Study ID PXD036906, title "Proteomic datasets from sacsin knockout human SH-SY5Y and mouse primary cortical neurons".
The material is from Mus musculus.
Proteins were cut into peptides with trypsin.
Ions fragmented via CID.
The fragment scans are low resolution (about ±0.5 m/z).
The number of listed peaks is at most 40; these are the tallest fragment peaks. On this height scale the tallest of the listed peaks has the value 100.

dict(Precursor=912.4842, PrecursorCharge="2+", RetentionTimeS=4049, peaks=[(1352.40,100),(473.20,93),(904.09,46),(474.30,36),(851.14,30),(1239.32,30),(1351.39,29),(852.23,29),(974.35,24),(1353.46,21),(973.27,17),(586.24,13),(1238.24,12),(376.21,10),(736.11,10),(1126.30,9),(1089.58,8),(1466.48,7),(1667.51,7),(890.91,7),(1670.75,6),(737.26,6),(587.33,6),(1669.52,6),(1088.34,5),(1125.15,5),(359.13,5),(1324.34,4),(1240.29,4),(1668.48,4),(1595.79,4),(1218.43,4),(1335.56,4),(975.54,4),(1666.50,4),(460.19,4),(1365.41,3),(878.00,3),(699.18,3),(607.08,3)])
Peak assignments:
- 376.21: y_1 +K(+229.16)
- 473.20: y_2 +P
- 586.24: y_3 +L
- 699.18: y_4 +L
- 973.27: y_6 +C(+57.02)N
- 1088.34: y_7 +D
- 460.19: b_2 +(+229.16)-ET
- 607.08: b_3 +F
- 736.11: b_4 +E
- 851.14: b_5 +D
- 1125.15: b_7 +C(+57.02)N
- 1238.24: b_8 +L
- 1351.39: b_9 +L
- 904.09: p-NH3++
- 474.30: y_2 isotope
- 587.33: y_3 isotope
- 737.26: b_4 isotope
Candidate sequences:
1. (+229.16)-ETFEDC(+57.02)NLLPK(+229.16) (99%)
Molecular formula: C75[13C]8H132N16[15N]2O25S
Precursor mass error: -0.1 ppm
Backbone bonds with an ion: 8 of 10
Protein: Asparagine synthetase [glutamine-hydrolyzing] (Asns, Q61024)
Position in protein: 450-460
Organism: Mus musculus
Neutral mass: 1822.954 Da
Residues whose order the peaks leave open: E1-T2, C6-N7